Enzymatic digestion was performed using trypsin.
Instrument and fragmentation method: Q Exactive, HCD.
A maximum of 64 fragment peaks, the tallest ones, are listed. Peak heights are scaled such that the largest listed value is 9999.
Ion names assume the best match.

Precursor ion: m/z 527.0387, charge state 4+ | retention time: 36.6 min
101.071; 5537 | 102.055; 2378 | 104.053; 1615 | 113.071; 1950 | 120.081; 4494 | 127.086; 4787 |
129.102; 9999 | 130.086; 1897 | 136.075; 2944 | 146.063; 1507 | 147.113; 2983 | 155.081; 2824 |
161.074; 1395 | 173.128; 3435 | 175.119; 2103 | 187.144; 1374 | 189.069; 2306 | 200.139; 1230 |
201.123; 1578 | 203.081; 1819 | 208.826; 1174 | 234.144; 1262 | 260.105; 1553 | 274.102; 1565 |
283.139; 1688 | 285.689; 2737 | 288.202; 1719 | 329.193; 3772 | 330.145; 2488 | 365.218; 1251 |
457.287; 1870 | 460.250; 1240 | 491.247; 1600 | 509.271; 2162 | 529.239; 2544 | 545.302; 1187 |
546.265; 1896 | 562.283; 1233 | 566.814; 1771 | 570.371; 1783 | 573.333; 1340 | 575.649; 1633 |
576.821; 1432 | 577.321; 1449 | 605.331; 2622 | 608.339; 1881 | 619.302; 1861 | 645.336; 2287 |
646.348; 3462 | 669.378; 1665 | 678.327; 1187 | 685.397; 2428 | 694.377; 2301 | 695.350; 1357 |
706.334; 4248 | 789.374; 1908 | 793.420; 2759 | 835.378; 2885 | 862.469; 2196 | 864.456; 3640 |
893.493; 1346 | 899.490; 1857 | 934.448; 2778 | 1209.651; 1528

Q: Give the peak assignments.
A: 101.071 imm(Q); 102.055 imm(E); 127.086 a2; 155.081 b2; 175.119 y1; 274.102 int SGE; 283.139 b3; 285.689 y5^2; 329.193 y3; 457.287 y4; 570.371 y5; 576.821 y11^2; 577.321 y11^2+i; 605.331 y12^2; 608.339 y18^3; 669.378 y13^2; 685.397 y6; 862.469 y17^2; 899.490 y8; 1209.651 y12

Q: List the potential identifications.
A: GPQVSGELKGPGVDVN[Deamidated]LKGPR
Conf.: 99%

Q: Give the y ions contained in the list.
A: y1, y3, y4, y5, y6, y8, y11, y12, y13, y17 and y18.

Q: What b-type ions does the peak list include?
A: b2 and b3.

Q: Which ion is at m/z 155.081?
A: You are looking at b2 at m/z 155.081, which corresponds to the first 2 residues (GP), charge 1+.

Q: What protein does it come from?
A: Neuroblast differentiation-associated protein AHNAK (AHNAK, Q09666), residues 5426 to 5446.